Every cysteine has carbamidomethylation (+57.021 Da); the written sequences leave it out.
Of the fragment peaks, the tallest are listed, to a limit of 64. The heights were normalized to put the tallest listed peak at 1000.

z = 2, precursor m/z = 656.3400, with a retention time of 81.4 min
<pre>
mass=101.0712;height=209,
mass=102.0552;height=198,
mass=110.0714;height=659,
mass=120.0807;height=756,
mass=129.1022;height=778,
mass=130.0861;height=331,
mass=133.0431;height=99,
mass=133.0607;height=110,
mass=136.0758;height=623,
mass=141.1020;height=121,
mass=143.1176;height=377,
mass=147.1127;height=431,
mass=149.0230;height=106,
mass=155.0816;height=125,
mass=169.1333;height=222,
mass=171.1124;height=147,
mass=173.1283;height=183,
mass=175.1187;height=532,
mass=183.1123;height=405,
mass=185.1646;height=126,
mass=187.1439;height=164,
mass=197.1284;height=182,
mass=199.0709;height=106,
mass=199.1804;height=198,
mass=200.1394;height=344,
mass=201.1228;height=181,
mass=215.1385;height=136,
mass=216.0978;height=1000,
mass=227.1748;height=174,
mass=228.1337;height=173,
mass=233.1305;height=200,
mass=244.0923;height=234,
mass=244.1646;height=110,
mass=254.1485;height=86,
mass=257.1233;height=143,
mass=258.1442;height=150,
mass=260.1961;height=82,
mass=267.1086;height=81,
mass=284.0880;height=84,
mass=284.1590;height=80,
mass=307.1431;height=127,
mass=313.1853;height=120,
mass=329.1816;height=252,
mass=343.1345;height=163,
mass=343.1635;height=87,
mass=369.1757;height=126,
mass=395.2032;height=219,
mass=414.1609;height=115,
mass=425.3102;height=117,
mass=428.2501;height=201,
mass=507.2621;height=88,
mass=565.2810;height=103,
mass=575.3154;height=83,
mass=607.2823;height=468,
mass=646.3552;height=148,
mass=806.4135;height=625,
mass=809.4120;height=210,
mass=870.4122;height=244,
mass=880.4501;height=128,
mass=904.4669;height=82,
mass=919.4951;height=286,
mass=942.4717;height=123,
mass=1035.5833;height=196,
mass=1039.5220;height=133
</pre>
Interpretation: TNLIGTYNM(ox)IR
Match confidence: highly likely, 90%
Other candidates: none in contention
Modified residues: oxidation on M9 | Chemical formula: C56H94N16O18S | Intensity explained: 25% | Backbone bonds with an ion: 4 of 10 | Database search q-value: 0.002 | Neutral mass: 1310.665 Da | Residues whose order the peaks leave open: T1-N2, G5-I10
Assigned peaks:
| m/z | ion |
|---|---|
| 175.1187 | y1 |
| 870.4122 | y7 |
| 216.0978 | b2 |
| 329.1816 | b3 |
| 806.4135 | y7-CH4SO |
| 919.4951 | y8-CH4SO |
| 199.0709 | b2-NH3 |
| 136.0758 | Y immonium |

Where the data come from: This one is from Schistosoma mansoni. Experimental condition: material: male posterior third (back end); time: adult, 45 days after mouse infection; sex: male. Proteins were subjected to digestion with trypsin.